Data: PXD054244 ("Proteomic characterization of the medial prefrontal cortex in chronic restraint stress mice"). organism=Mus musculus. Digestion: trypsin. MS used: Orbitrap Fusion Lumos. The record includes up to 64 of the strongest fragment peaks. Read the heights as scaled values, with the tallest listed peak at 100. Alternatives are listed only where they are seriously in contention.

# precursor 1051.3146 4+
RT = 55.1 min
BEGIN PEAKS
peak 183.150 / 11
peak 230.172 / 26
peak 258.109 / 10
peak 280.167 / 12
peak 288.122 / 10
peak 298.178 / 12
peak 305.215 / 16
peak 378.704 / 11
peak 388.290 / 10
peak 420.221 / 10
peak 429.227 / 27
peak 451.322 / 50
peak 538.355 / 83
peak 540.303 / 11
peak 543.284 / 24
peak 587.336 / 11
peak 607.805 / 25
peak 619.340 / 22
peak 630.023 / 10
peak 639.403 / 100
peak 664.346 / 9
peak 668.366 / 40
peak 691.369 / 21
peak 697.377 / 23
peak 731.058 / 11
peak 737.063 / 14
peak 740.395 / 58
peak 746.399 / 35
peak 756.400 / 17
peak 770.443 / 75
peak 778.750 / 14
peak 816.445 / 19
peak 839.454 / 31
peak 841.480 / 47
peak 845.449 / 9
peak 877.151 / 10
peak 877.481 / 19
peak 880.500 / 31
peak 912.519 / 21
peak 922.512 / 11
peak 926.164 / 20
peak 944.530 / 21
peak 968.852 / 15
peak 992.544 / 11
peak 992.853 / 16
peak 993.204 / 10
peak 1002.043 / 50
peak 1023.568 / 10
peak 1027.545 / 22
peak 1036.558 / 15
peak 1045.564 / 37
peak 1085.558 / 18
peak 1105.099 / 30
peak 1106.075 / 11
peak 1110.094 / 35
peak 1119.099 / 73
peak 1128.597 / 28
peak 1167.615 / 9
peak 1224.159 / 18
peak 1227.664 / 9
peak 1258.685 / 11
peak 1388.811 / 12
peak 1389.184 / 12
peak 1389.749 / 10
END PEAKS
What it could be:
1. [TMTpro]-GQEHTIDELK[TMTpro]QDSFPISLEQAVTDAAMTSK[TMTpro]	firm
Molecular formula: C164[13C]21H300N40[15N]6O61S
Monoisotopic mass: 4201.2034 Da
Mass error: +6.1 ppm
Matched intensity: 77%
Bonds covered: 25 of 29
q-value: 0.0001
Species: Mus musculus
Observed mass: 4201.229 Da
Order taken from the database: G1-E3, I6-D7, L18-E19
Assignments: 258.109: int. QE; 280.167: int. PIS-H2O; 288.122: int. TDA; 298.178: int. PIS; 305.215: whole tag; 378.704: b4++; 420.221: b5-H2O++; 429.227: b5++; 451.322: y1; 538.355: y2; 540.303: int. PISLE; 543.284: b7++; 587.336: b10+++; 607.805: b8++; 619.340: b3; 630.023: b11+++; 639.403: y3; 664.346: b9++; 668.366: b12+++; 697.377: b13+++; 746.399: b14+++; 756.400: b4; 770.443: y4; 778.750: b15+++; 816.445: b16+++; 841.480: y5; 845.449: b17+++; 880.500: b10++; 912.519: y6; 926.164: b19+++; 944.530: b11++; 968.852: b20+++; 1002.043: b12++; 1027.545: y7; 1036.558: b13-H2O++; 1045.564: b13++; 1085.558: b7; 1110.094: b14-H2O++; 1119.099: b14++; 1128.597: y8; 1167.615: b15++; 1224.159: b16++; 1227.664: y9; 1258.685: b17-H2O++